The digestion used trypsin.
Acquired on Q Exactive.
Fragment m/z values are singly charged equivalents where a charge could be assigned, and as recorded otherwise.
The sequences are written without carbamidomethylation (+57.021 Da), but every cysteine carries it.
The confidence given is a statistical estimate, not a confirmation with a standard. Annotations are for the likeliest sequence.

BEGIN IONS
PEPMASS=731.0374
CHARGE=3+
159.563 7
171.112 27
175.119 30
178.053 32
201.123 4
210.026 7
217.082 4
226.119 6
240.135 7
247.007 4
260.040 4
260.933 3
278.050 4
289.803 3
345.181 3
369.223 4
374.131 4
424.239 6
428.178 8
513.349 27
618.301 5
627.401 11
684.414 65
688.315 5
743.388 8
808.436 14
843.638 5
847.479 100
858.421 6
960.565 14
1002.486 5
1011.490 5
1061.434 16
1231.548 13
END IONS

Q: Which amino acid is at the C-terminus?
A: Arginine, symbol R.

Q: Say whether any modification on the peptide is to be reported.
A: None.

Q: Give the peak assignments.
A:
| m/z | ion |
|---|---|
| 175.119 | y1 |
| 513.349 | y4 |
| 627.401 | y5 |
| 684.414 | y6 |
| 847.479 | y7 |
| 424.239 | y7^2 |
| 960.565 | y8 |
| 171.112 | b2 |
| 743.388 | b7 |
| 858.421 | b8 |
| 1002.486 | b10 |
| 1231.548 | b12 |
| 240.135 | b3-H2O |
| 217.082 | int SE |
| 374.131 | int DSGN |

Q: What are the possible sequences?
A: AVSEKEVDSGNDIYGNPIKR (prob. 0.99)

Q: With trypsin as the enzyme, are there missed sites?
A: 2, namely after K5 and K19.

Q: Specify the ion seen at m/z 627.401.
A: m/z 627.401 represents y5, namely the last 5 residues (NPIKR), charge 1+.

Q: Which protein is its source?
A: Metalloproteinase inhibitor 2 (TIMP2, P16035), residues 49 to 68.

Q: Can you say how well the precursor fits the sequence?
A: From the calculated m/z, 731.0378, an error of -0.6 ppm follows.